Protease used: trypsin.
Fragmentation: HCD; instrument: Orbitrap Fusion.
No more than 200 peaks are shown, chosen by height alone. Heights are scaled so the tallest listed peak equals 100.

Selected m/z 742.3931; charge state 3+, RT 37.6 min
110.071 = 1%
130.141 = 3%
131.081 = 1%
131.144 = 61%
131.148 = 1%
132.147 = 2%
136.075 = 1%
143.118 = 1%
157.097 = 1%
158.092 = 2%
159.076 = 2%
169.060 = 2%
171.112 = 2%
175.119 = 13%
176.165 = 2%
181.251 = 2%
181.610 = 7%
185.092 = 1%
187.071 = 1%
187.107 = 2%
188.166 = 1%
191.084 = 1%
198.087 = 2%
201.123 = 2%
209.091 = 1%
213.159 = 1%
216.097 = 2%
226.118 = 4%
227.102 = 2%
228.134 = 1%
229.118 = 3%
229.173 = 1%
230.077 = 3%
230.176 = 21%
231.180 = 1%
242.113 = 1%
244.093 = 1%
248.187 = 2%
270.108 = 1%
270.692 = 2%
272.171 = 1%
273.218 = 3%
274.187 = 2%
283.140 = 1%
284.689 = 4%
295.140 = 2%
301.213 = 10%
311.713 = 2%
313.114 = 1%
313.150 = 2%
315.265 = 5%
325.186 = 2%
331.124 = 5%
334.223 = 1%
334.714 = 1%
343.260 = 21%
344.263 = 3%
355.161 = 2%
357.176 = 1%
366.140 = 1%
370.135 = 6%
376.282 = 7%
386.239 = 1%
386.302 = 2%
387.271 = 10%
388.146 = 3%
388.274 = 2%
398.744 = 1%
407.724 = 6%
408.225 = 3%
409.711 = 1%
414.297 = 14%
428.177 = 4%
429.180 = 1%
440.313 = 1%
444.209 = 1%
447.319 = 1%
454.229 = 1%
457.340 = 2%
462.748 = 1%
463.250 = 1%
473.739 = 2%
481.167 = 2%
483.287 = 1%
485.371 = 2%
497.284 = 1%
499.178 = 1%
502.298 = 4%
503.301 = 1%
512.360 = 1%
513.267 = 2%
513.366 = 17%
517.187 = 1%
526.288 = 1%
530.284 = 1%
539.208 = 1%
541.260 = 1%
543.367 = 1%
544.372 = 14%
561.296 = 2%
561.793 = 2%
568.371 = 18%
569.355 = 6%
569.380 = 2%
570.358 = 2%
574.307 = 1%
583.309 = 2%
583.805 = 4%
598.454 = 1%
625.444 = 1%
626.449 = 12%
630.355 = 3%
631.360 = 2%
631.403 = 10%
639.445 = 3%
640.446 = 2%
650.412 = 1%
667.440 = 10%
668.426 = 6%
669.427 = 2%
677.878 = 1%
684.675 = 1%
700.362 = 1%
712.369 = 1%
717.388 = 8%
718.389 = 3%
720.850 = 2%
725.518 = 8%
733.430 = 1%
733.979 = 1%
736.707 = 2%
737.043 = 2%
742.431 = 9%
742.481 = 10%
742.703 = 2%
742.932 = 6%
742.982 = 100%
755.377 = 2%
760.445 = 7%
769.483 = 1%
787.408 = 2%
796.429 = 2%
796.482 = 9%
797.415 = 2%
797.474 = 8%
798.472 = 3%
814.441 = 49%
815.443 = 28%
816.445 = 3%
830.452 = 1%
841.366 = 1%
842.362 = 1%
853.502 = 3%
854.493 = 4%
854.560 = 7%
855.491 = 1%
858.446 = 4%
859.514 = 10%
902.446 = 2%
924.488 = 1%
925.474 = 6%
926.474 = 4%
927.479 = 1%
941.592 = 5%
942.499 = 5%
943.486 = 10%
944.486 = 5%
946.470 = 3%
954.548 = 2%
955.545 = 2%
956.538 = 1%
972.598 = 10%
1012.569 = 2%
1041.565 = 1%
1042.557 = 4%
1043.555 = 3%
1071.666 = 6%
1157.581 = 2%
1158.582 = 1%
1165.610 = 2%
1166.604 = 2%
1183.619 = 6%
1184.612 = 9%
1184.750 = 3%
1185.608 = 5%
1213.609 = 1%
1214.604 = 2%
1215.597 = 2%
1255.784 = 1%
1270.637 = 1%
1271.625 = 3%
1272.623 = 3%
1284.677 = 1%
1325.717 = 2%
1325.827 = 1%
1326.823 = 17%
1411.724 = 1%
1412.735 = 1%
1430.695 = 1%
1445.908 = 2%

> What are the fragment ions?
130.141: reporter ion; 131.144: reporter ion; 131.148: reporter ion; 132.147: reporter ion 13C; 158.092: y1-NH3+; 175.119: y1+; 198.087: int(GTG-H2O); 216.097: int(GTG); 230.077: int(GGD); 274.187: y2+; 295.140: int(PSQ-H2O); 313.114: int(SQD-H2O); 313.150: int(PSQ); 315.265: a1+; 325.186: int(PQV); 331.124: int(SQD); 343.260: b1+; 344.263: b1+ 13C; 357.176: int(QVE); 387.271: y3+; 388.274: y3+ 13C; 407.724: y7++; 408.225: y7++ 13C; 428.177: int(PSQD); 429.180: int(PSQD) 13C; 440.313: b2+; 444.209: int(SQDL); 454.229: int(PQVE); 502.298: y4+; 503.301: y4+ 13C; 513.267: y9-NH3++; 541.260: int(PSQDL); 568.371: b3+; 569.380: b3+ 13C; 630.355: y5+; 631.360: y5+ 13C; 639.445: a4+; 640.446: a4+ 13C; 650.412: b4-NH3+; 667.440: b4+; 700.362: y6-NH3+; 717.388: y6+; 718.389: y6+ 13C; 736.707: p-NH3+++; 737.043: p-NH3+++ 13C; 796.429: y7-H2O+; 796.482: b5+; 797.415: y7-NH3+; 814.441: y7+; 815.443: y7+ 13C; 816.445: y7+ 13C2; 853.502: b6+; 925.474: y8-H2O+; 926.474: y8-H2O+ 13C; 927.479: y8-H2O+ 13C2; 943.486: y8+; 944.486: y8+ 13C; 954.548: b7+; 955.545: b7+ 13C; 1042.557: y9+; 1043.555: y9+ 13C; 1157.581: y10+; 1158.582: y10+ 13C; 1165.610: b10-H2O+; 1166.604: b10-NH3+; 1183.619: b10+; 1214.604: y11+; 1215.597: y11+ 13C; 1271.625: y12+; 1272.623: y12+ 13C; 1411.724: b12+; 1412.735: b12+ 13C

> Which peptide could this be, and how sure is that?
(+229.16)-LPQVEGTGGDVQ(+0.98)PSQDLVR
Certainty: confident

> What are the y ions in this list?
y1, y2, y3, y4, y5, y6, y7, y8, y9, y10, y11 and y12.

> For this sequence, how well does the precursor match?
By calculation the m/z is 742.3919, which means an error of +1.6 ppm.